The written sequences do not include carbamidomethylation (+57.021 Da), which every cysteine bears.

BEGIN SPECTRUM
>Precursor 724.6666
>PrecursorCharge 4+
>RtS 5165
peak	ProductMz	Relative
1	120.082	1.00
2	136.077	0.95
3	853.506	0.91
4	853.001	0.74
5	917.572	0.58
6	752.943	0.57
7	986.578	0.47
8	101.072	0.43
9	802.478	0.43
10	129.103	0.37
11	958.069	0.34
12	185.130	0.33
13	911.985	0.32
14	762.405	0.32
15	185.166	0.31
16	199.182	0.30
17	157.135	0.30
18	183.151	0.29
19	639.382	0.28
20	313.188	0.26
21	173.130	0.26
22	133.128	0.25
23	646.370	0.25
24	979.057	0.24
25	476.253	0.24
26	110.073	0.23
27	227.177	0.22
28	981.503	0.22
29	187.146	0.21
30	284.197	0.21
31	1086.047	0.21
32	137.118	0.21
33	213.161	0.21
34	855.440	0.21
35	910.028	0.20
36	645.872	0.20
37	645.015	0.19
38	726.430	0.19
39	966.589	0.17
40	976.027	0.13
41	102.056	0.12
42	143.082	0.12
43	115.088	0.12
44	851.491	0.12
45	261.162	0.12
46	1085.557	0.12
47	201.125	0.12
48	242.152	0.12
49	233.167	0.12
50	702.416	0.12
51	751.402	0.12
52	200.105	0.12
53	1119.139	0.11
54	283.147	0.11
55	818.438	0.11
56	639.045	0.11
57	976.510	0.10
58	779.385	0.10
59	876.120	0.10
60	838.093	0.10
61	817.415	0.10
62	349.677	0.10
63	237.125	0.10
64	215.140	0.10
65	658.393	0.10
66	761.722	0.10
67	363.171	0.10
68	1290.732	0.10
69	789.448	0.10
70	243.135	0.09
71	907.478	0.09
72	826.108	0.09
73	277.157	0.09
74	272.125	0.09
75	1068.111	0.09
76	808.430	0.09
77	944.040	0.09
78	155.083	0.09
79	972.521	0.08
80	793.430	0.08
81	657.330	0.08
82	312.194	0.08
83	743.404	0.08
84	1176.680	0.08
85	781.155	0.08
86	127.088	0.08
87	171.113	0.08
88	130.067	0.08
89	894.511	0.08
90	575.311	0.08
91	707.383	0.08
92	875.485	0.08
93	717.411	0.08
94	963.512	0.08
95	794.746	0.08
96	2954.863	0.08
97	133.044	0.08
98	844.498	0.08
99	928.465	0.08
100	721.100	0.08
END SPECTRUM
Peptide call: IAQYLATYGPITVTINMKPLQLYRK, probability 0.99
Calculated monoisotopic mass: 2894.6092 Da; Precursor mass error: +9.7 ppm; Explained intensity: 44%; Cleavages seen: 13 of 24; Measured neutral mass: 2894.637 Da; Residues whose order the peaks leave open: I1-A2, L5-T7, P10-I11, M17-K18, P19-K25
Assigned peaks: immonium Q (101.072) | y1-18 (129.103) | immonium Y (136.077) | a2 (157.135) | b2 (185.130) | int(PIT) (312.194) | b3 (313.188) | int(AQY) (363.171) | b4 (476.253) | y16^3 (639.045) | y10^2 (645.872) | y10^2+i (646.370) | y11^2 (702.416) | b7-18 (743.404) | y12^2 (752.943) | y13^2 (802.478) | y14-17^2 (844.498) | y14^2 (853.001) | y14^2+i (853.506) | y7 (917.572) | y16^2 (958.069) | b9-18 (963.512) | b9 (981.503) | y17^2 (986.578) | y18^2 (1068.111) | y9 (1176.680) | y10 (1290.732)

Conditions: Material from Homo sapiens was analysed. Triplex SILAC-labelled cells treated with DMSO or lenalidomide; lysates digested, either anti-K-ε-GG (diGly) peptide enrichment or whole proteome; basic reversed-phase fractionation; LC-MS/MS on Q Exactive. Experimental condition: extract: whole proteome; method: triplex SILAC (light/medium/heavy), basic reversed-phase fractionation, Q Exactive; silac mix: light DMSO, medium lenalidomide 1 uM, heavy lenalidomide 10 uM; fraction: 24. Enzyme used for proteolysis: trypsin. Fragmented using HCD.